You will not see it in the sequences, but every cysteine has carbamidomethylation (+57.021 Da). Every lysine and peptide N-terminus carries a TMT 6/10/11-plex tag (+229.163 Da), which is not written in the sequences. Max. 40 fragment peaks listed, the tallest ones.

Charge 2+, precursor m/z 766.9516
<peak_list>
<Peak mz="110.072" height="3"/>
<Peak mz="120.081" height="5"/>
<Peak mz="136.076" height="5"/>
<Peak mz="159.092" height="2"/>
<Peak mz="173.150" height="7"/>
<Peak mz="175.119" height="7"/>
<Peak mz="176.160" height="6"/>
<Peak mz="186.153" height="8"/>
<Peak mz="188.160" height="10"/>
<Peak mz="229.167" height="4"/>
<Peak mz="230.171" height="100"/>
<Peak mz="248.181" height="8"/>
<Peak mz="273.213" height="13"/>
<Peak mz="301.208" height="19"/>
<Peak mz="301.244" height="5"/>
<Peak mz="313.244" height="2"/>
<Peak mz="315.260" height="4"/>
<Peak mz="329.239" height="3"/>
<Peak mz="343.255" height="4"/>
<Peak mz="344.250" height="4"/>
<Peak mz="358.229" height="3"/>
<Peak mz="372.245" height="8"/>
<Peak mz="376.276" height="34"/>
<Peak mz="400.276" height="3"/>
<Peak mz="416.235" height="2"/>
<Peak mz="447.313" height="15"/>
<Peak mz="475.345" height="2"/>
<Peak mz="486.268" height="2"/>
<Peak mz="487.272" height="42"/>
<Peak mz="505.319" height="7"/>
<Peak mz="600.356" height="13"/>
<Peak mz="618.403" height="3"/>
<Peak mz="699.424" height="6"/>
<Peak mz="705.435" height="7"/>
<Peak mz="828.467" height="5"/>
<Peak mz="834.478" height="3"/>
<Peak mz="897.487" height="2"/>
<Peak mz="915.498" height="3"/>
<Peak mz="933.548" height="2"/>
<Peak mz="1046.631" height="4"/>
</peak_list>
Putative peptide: AADLVESLEK
Confidence in the match: 0.99
Modifications: only the fixed ones
Error: +1.5 ppm
Bond coverage: 9 of 9
Neutral mass: 1531.889 Da
Fragment matches: 376.276 is y1, 505.319 is y2, 618.403 is y3, 705.435 is y4, 834.478 is y5, 933.548 is y6, 1046.631 is y7, 301.208 is b1, 372.245 is b2, 487.272 is b3, 600.356 is b4, 699.424 is b5, 828.467 is b6, 915.498 is b7, 897.487 is b7-18, 273.213 is a1, 344.250 is a2, 230.171 is intact tag

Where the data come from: Origin (species): Emiliania huxleyi. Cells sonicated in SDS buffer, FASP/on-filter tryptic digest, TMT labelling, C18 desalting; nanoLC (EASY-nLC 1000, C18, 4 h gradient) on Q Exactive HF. For digestion, trypsin was used. The peptide ions were fragmented by HCD; the mass spectrometer was Q Exactive HF.